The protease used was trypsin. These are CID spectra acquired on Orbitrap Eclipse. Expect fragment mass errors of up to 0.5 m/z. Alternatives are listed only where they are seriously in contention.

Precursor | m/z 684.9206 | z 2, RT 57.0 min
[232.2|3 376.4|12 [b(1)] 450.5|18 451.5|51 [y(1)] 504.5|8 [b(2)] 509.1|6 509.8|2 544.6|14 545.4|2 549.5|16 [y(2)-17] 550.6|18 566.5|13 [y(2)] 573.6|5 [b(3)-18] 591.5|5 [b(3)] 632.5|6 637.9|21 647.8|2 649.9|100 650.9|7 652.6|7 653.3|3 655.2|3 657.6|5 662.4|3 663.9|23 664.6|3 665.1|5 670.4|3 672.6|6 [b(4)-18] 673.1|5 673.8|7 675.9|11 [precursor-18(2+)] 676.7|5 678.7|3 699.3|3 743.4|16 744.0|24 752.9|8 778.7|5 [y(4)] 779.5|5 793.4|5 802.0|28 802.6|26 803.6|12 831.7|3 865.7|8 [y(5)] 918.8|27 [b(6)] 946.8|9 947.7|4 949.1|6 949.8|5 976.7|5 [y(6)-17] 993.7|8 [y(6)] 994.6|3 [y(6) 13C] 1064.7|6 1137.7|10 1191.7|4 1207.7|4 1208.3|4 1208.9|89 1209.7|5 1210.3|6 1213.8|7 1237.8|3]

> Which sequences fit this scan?
#1 [TMTpro]-AQSVIDK[TMTpro]	95%